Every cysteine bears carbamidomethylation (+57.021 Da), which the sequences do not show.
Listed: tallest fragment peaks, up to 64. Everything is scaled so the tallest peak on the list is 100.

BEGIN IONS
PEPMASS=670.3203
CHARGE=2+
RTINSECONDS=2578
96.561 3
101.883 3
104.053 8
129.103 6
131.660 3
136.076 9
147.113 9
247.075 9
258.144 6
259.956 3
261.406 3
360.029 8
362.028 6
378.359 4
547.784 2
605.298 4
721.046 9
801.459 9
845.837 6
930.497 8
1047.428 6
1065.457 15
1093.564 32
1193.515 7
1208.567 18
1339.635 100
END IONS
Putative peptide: MDYEIRQEQK - confident, 99%
Modified residues: none | Formula: C56H90N16O20S | Precursor error: +1.7 ppm | Intensity explained: 80% | Bonds covered: 6 of 9 | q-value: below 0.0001 | Stretches of unproven order: I5-E8
Fragment matches: {"y1": 147.113, "y6": 801.459, "y7": 930.497, "y8": 1093.564, "y9": 1208.567, "b2": 247.075, "b8": 1065.457, "b9": 1193.515, "y1-H2O": 129.103, "y2-NH3": 258.144, "precursor": 1339.635, "immonium M": 104.053, "immonium Y": 136.076}

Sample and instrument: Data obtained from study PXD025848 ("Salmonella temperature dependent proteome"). Source species: Salmonella enterica subsp. enterica serovar Typhimurium str. 14028S. Conditions of this sample: strain: 14028s (NCTC 12023); genotype: wild type; material: whole cell lysate; treatment: growth temperature 20 °C; medium: LB medium. Digestion: trypsin. Note that the instrument was Q Exactive.